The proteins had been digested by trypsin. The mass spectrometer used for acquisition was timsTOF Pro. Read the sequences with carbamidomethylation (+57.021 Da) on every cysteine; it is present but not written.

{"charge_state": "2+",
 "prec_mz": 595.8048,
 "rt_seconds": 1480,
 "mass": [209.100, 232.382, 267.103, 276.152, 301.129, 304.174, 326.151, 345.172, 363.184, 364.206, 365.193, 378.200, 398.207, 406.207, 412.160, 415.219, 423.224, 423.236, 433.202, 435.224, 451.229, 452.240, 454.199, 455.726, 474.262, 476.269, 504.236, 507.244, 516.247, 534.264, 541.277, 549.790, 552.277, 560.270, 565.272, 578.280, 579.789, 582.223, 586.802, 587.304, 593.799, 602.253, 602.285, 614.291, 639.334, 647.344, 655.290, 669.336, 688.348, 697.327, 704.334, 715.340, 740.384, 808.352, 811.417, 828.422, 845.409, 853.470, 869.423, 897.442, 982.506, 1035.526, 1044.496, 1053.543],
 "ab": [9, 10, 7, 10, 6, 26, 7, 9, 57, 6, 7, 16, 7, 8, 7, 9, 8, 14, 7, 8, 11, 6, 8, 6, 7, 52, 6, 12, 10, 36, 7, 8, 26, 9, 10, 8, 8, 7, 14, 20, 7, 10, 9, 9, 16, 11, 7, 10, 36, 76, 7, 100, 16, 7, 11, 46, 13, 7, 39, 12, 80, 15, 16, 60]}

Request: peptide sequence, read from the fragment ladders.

The precursor at m/z 595.8048 with charge 2+ has a neutral mass of 1189.595 Da.

Reading from the C-terminal end, the y series starts at water plus a proton (19.018):
y2 276.152: +257.134 = possibly A + W, or E + K, or R + T
y3 363.184: +87.032 = S
y4 476.269: +113.085 = L/I
y5 639.334: +163.065 = Y
y6 740.384: +101.050 = T
y7 869.423: +129.039 = E
y8 982.506: +113.083 = L/I
y9 1053.543: +71.037 = A
Gap between the last y ion and the whole peptide (MH+): 137.06 = H

Beginning at a proton (1.007), read the b ions from the N-terminus:
b2 209.100: +208.093 = possibly A + H
b4 451.229: +242.129 = possibly E + L/I, or K + N
b5 552.277: +101.048 = T
b6 715.340: +163.063 = Y
b7 828.422: +113.082 = L/I
b9 1044.496: +216.074 = possibly D + T, or E + S
Beyond the last b ion, up to the whole peptide (MH+, less water): 128.10 = K

Across the two ladders, b 1044.496 to the complement of y 276.152: 129.04 = E

Calculated mass 1189.598 Da; matched peptide HAIETYLSEK. The steps do not tell L from I, so the letters chosen there are not shown by the ladders.

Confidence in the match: 0.99
Marked peaks:
ion	m/z
b2	209.100
y2	276.152
b3-H2O	304.174
y3-H2O	345.172
y3	363.184
internal TYL	378.200
internal AIET	415.219
a4	423.236
b4	451.229
y4	476.269
internal IETY	507.244
b5-H2O	534.264
b5	552.277
precursor-H2O^2+	586.802
precursor-H2O^2+ isotope	587.304
y5	639.334
b6-H2O	697.327
b6	715.340
y6	740.384
b7	828.422
y7	869.423
b8-H2O	897.442
y8	982.506
y9-H2O	1035.526
b9	1044.496
y9	1053.543